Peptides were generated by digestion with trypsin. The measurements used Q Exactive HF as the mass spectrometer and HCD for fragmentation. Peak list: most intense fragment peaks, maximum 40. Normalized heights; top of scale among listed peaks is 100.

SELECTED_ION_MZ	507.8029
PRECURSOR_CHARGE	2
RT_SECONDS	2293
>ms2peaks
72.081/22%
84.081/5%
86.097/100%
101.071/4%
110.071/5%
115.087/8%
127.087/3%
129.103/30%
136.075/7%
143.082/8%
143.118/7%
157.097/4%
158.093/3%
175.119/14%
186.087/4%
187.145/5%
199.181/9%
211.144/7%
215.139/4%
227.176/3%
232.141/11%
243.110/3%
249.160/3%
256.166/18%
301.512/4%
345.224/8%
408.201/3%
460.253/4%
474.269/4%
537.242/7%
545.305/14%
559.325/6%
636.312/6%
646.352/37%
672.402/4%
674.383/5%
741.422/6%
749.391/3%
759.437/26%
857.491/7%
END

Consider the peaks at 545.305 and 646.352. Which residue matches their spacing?
Taking the difference yields 101.047, in agreement with threonine (T), residue mass 101.048.

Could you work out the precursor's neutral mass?
With 1.00728 as the proton mass, (m/z − 1.00728) × 2 = 1013.591 Da.

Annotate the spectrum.
175.119: y1 +R, 345.224: y3 +GI, 474.269: y4 +E, 545.305: y5 +A, 646.352: y6 +T, 759.437: y7 +L, 143.082: b2 +AA, 256.166: b3 +I, 158.093: y1-NH3, 741.422: y7-H2O, 115.087: a2, 187.145: int(LT-CO), 199.181: int(IL-CO), 215.139: int(LT), 227.176: int(IL), 86.097: Imm-L/I

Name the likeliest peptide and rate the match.
AAILTAEGIR
Certainty: firm, 99%
Lower-ranked matches: none close

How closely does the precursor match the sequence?
The theoretical value, m/z 507.8007, yields a relative error of +4.2 ppm.

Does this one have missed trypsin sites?
There are none.

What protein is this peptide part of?
SPFH/Band 7/PHB domain protein (OGH68_07795, A0ABY6I319), residues 187 to 196.